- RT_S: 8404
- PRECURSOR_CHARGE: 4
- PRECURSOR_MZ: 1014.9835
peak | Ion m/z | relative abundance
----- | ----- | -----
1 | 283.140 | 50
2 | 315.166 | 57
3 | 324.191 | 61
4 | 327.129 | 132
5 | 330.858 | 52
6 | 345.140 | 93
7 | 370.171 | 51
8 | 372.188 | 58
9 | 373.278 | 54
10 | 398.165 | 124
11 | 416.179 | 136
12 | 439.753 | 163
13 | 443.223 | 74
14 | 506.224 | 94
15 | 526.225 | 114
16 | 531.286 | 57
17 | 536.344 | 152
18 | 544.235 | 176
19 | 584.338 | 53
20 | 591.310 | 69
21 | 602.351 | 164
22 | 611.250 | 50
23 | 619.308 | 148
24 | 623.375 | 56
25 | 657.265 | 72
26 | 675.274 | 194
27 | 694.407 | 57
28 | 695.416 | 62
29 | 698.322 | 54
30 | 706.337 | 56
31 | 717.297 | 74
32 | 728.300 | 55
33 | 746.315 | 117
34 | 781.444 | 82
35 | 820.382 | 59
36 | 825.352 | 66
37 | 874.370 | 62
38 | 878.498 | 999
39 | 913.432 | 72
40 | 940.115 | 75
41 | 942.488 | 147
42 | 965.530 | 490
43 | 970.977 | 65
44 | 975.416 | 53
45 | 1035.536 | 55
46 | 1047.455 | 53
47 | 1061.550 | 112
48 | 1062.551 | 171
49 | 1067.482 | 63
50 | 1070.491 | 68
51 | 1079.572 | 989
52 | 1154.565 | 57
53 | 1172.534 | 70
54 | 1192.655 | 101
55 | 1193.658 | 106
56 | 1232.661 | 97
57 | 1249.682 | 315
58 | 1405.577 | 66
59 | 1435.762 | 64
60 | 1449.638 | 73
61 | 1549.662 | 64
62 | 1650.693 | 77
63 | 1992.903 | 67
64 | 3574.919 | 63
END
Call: GDTAAQMAQTLSFGC[Carbamidomethyl]GEGVHADFASLNAGINSPSASYILK [probable]
Calculated monoisotopic mass: 4055.8993 Da; Share of listed intensity explained: 72%; Source protein: Leukocyte elastase inhibitor (SERPINB1, A0A671VW89); Species: Sparus aurata; Neutral mass: 4055.905 Da; Order not shown by the fragments: G1-A4, L11-A28, I38-K40
Marked peaks: int SLN (315.166); b4-H2O (327.129); b4 (345.140); int TAAQ (372.188); y3 (373.278); b5-H2O (398.165); b5 (416.179); y8^2 (439.753); int PSASY (506.224); b6-H2O (526.225); y10-H2O^2 (531.286); y4 (536.344); b6 (544.235); int PSASYI (619.308); y5 (623.375); b7-H2O (657.265); b7 (675.274); y6 (694.407); b8-H2O (728.300); b8 (746.315); y7 (781.444); b9 (874.370); y8 (878.498); y9 (965.530); b10 (975.416); y10-NH3 (1062.551); b11-H2O (1070.491); y10 (1079.572); y11 (1192.655); y11 M+1 (1193.658); y12-NH3 (1232.661); y12 (1249.682)

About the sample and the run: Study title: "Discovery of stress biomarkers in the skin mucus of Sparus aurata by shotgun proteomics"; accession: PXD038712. Sample organism: Sparus aurata. The sample: material: skin mucus; treatment: hypoxia. Proteins were cut into peptides with trypsin. The peptides were measured on Q Exactive.